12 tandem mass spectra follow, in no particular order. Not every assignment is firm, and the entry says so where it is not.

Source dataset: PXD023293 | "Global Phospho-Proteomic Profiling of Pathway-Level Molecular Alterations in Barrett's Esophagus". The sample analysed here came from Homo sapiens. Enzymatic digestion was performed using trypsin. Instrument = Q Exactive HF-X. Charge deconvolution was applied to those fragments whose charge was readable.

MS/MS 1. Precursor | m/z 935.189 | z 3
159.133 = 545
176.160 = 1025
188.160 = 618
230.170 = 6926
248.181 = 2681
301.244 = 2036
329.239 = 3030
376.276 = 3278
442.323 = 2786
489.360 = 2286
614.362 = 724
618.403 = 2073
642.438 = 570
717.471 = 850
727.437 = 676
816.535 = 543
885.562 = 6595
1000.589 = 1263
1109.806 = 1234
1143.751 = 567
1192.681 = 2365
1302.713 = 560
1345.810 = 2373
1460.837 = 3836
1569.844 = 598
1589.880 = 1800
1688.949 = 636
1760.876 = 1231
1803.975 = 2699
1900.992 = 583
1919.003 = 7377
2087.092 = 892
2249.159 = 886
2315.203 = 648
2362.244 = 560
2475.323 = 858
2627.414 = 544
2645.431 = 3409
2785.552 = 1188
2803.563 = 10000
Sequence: [+229.1629]-VLISSGK[+229.1629]SDDEVDDPAVELK[+229.1629]
Confidence: 0.99
Calculated monoisotopic mass: 2802.5471 Da
Bond coverage: 15 of 19
Protein's organism: Homo sapiens
Identified fragments:
230.170	intact tag
301.244	a1
329.239	b1
376.276	y1
442.323	b2
489.360	y2
618.403	y3
642.438	b4
717.471	y4
885.562	y6
1000.589	y7
1143.751	b7
1345.810	b9
1460.837	b10
1589.880	b11
1688.949	b12
1803.975	b13
1900.992	b14-18
1919.003	b14
2087.092	b16
2249.159	y17
2315.203	b18
2362.244	y18
2475.323	y19
2803.563	p

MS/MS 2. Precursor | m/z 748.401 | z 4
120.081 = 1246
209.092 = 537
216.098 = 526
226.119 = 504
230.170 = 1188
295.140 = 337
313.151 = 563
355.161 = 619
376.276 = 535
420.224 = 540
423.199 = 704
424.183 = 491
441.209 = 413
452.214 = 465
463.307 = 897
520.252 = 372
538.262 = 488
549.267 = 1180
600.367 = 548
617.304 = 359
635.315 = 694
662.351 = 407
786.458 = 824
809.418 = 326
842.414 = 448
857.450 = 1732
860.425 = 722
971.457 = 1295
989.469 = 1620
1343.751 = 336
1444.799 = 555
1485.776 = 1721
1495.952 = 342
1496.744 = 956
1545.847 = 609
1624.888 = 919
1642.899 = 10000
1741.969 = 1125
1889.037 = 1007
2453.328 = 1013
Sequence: QPSQPPPQEIFVPTTK[+229.1629]EPC[+57.0215]HSK[+229.1629]
Confidence: 0.99
Calculated monoisotopic mass: 2989.5737 Da
Bond coverage: 17 of 21
Protein's organism: Homo sapiens
Identified fragments:
120.081	imm(F)
209.092	b2-17
216.098	internal SQ
226.119	b2
230.170	intact tag
295.140	b3-18
313.151	b3
355.161	internal PQE
376.276	y1
420.224	y5-18^2+
423.199	b4-18
424.183	b4-17
441.209	b4
452.214	internal PPQE
463.307	y2
520.252	b5-18
538.262	b5
549.267	internal PPPQE
600.367	y3
617.304	b6-18
635.315	b6
662.351	internal PPPQEI
786.458	internal PTTK[+229.1629]E
842.414	b8-18
857.450	y5
860.425	b8
971.457	b9-18
989.469	b9
1343.751	y7
1444.799	y8
1545.847	y9
1624.888	y10-18
1642.899	y10
1741.969	y11
1889.037	y12
2453.328	y17

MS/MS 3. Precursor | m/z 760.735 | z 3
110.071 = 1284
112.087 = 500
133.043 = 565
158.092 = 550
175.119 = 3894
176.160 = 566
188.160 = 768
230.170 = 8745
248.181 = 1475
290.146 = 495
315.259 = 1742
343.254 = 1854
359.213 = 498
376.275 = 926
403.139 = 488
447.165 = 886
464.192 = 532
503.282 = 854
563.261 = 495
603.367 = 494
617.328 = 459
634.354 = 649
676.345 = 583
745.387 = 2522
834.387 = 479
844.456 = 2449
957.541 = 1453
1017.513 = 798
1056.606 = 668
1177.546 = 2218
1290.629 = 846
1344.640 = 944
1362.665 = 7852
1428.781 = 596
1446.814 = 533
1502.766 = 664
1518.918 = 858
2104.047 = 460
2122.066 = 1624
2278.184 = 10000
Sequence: [+229.1629]-TC[+57.0215]EVDALK[+229.1629]GTNESLER
Confidence: 0.60
Identified fragments:
112.087	imm(R-17)
133.043	imm(C(cam))
158.092	y1-17
175.119	y1
230.170	intact tag
834.387	b5
1428.781	y11-18
1446.814	y11

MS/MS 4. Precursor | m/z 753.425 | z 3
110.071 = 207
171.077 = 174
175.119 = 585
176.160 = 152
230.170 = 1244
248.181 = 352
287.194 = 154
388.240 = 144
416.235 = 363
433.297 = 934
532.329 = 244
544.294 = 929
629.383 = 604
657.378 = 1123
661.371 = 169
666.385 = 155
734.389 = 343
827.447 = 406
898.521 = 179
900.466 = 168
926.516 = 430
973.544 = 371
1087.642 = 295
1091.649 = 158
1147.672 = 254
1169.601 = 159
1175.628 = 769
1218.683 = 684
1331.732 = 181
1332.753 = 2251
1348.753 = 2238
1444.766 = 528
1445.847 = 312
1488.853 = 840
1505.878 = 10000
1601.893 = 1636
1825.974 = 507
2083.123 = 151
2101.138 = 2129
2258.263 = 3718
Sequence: [+229.1629]-GEAGIP[+15.9949]GVP[+15.9949]GAK[+229.1629]GEDGK[+229.1629]
Confidence: 0.75
Identified fragments:
230.170	intact tag
287.194	b1
388.240	a2
416.235	b2
433.297	y2
544.294	b4
629.383	a5
657.378	b5
734.389	y5
827.447	b7
898.521	a8
926.516	b8
1091.649	y6
1332.753	y9
1488.853	y11
1601.893	y12
1825.974	b15
2258.263	p

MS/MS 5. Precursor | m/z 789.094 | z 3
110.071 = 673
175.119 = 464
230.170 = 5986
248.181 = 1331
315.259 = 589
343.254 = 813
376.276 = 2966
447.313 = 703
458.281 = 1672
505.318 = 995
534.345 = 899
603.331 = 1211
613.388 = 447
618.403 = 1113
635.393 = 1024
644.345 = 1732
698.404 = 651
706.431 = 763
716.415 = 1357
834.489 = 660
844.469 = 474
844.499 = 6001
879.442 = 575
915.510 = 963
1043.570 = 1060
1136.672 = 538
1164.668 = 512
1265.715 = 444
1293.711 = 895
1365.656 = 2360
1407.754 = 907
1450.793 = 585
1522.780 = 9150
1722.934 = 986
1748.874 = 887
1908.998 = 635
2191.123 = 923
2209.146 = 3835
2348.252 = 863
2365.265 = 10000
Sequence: [+229.1629]-QSASLQAQISTDAGAATSAK[+229.1629] via the M+1 peak
Confidence: 0.98
Calculated monoisotopic mass: 2363.2698 Da
Bond coverage: 11 of 19
Protein's organism: Homo sapiens
Identified fragments:
230.170	intact tag
376.276	y1
447.313	y2
534.345	y3
603.331	b4
635.393	y4
698.404	b5-18
706.431	y5
716.415	b5
834.489	y7
844.469	b6
915.510	b7
1043.570	b8

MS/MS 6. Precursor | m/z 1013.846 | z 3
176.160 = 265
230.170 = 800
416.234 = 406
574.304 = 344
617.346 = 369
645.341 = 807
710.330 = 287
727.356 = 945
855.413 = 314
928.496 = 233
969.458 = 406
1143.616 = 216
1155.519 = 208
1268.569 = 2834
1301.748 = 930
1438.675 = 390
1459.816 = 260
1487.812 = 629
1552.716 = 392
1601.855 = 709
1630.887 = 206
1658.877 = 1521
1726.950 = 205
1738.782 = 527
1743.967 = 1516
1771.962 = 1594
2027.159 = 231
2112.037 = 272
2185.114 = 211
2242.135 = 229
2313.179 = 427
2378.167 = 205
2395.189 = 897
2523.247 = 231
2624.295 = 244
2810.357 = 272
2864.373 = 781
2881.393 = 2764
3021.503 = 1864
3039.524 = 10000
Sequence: unidentified

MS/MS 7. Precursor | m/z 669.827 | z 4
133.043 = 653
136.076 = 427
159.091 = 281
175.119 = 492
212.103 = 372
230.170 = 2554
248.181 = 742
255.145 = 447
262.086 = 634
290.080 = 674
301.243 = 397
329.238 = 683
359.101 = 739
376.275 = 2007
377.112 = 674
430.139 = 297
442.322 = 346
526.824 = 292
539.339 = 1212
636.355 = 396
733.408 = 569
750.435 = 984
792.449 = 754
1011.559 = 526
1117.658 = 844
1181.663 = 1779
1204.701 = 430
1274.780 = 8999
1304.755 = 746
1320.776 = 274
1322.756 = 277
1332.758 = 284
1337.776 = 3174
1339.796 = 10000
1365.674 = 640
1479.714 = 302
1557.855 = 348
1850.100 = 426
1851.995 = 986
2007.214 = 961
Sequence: C[+57.0215]ESAPGC[+57.0215]GVWQRPVIDNPNYK[+229.1629]
Confidence: 0.90
Calculated monoisotopic mass: 2675.2787 Da
Bond coverage: 5 of 20
Protein's organism: Homo sapiens
Identified fragments:
133.043	a1
136.076	imm(Y)
159.091	imm(W)
230.170	intact tag
262.086	a2
290.080	b2
359.101	b3-18
376.275	y1
377.112	b3
430.139	b4-18
539.339	y2
636.355	y3-17
733.408	y4-17
750.435	y4

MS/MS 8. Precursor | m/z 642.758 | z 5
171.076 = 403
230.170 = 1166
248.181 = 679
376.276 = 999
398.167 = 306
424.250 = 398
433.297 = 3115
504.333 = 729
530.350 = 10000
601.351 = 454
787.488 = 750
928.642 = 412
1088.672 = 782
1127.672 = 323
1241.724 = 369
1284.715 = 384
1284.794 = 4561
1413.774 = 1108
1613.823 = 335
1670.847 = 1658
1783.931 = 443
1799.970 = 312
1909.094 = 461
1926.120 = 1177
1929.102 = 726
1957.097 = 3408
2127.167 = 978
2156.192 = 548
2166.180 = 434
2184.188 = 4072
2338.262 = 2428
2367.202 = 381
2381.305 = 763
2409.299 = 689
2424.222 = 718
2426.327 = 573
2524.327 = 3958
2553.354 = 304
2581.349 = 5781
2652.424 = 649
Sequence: [+229.1629]-GGLGSP[+15.9949]GP[+15.9949]K[+229.1629]GDK[+229.1629]GEP[+15.9949]GGPGADGVPGK[+229.1629]
Confidence: 0.60
Competing matches: [+229.1629]-GGLGSP[+15.9949]GP[+15.9949]K[+229.1629]GDK[+229.1629]GEPGGP[+15.9949]GADGVPGK[+229.1629], probability 0.10
Identified fragments (top candidate):
171.076	internal P[+15.9949]G
230.170	intact tag
376.276	y1
398.167	internal PGADG
433.297	y2
530.350	y3
601.351	b5
1241.724	b9
1413.774	b11
1929.102	a14
1957.097	b14
2127.167	b16
2156.192	a17
2166.180	b17-18
2184.188	b17
2338.262	b19
2381.305	a20
2409.299	b20
2524.327	b21
2553.354	a22
2581.349	b22

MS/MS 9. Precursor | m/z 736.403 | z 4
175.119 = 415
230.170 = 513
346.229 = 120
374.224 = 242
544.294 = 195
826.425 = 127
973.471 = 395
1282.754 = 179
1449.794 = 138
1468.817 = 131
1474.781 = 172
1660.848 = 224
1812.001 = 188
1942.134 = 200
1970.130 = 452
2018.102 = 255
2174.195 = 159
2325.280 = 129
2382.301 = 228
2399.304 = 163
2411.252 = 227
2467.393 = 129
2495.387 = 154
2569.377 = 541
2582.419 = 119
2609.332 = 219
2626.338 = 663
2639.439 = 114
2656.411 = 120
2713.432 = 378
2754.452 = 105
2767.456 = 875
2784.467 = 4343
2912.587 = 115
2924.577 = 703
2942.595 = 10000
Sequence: [+229.1629]-GSP[+15.9949]GPQGVK[+229.1629]GESGK[+229.1629]P[+15.9949]GANGLSGER
Confidence: 0.75
Identified fragments:
175.119	y1
230.170	intact tag
346.229	a2
374.224	b2
544.294	b4
826.425	b7
973.471	y10
1282.754	b9
1468.817	b11
1474.781	y13
1660.848	y15
1942.134	a14
1970.130	b14
2018.102	y16
2174.195	y18
2325.280	b18
2382.301	b19
2399.304	y20
2467.393	a20
2495.387	b20
2569.377	y22
2582.419	b21
2639.439	b22
2656.411	y23
2942.595	p

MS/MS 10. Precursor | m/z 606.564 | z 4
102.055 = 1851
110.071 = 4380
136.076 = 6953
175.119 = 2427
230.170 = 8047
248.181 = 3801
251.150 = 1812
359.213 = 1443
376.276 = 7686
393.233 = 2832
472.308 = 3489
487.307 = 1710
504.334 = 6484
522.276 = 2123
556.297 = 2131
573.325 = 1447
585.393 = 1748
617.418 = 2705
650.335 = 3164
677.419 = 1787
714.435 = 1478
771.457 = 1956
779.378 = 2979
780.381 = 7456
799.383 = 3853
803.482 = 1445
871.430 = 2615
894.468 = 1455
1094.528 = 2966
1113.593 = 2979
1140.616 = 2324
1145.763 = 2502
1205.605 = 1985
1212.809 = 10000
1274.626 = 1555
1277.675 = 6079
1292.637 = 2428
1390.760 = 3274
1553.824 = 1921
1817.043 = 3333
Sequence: [+229.1629]-YYQN[+0.9840]AYLHLRPFYSTTR
Confidence: 0.95
Competing matches: [+229.1629]-YYQ[+0.9840]NAYLHLRPFYSTTR, probability 0.05
Calculated monoisotopic mass: 2422.2273 Da
Bond coverage: 9 of 16
Protein's organism: Homo sapiens
Identified fragments (top candidate):
110.071	imm(H)
136.076	imm(Y)
175.119	y1
230.170	intact tag
393.233	b1
556.297	b2
799.383	b4
871.430	y7
1140.616	y9
1277.675	y10
1390.760	y11
1553.824	y12

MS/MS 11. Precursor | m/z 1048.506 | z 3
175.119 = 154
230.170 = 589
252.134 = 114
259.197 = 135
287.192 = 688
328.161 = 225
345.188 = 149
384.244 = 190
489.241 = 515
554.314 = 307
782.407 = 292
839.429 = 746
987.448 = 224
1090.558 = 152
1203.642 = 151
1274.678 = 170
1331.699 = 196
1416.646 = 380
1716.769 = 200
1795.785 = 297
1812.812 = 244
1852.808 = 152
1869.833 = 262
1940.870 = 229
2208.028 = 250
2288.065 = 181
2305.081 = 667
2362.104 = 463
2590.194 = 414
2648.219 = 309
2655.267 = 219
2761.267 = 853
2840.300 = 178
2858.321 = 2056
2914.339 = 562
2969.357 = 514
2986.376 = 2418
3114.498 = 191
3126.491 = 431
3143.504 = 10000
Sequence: [+229.1629]-GPP[+15.9949]GPMGPPGLAGPP[+15.9949]GESGREGAP[+15.9949]GAEGSP[+15.9949]GR
Confidence: 0.35
Identified fragments:
175.119	y1
230.170	intact tag
252.134	internal GPP
259.197	a1
287.192	b1
328.161	y3-17
345.188	y3
384.244	b2
489.241	y5
554.314	b4
782.407	b6
839.429	b7
987.448	y11
1090.558	b10
1203.642	b11
1274.678	b12
1331.699	b13
1416.646	y15
1795.785	y19-17
1812.812	y19
1852.808	y20-17
1869.833	y20
1940.870	y21
2208.028	y24
2288.065	y25-17
2305.081	y25
2362.104	y26
2590.194	y28
2655.267	b27
2840.300	y31-17
3143.504	p

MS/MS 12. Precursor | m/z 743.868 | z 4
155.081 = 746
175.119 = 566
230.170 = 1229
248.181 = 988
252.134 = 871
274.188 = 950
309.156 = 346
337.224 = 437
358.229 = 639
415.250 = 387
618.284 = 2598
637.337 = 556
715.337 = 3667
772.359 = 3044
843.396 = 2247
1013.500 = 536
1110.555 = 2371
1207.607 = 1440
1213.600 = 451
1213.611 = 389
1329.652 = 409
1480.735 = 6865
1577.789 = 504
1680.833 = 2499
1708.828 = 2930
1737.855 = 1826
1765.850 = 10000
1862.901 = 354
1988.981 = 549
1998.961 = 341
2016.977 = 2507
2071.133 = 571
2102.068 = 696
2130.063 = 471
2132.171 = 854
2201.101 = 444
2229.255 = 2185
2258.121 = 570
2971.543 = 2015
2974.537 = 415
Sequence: [+229.1629]-QGPSGASGERGPP[+15.9949]GPMGPPGLAGPP[+15.9949]GESGR
Confidence: 0.65
Identified fragments:
155.081	internal GP
175.119	y1
230.170	intact tag
252.134	internal GPP
309.156	internal GPPG
358.229	b1
415.250	b2
618.284	y6
715.337	y7
772.359	y8
843.396	y9
1013.500	y11
1110.555	y12
1207.607	y13
1213.611	b11
1480.735	b14
1577.789	b15
1680.833	a16
1708.828	b16
1737.855	a17
1765.850	b17
1862.901	b18
1988.981	a20
1998.961	b20-18
2016.977	b20
2102.068	a21
2130.063	b21
2201.101	b22
2258.121	b23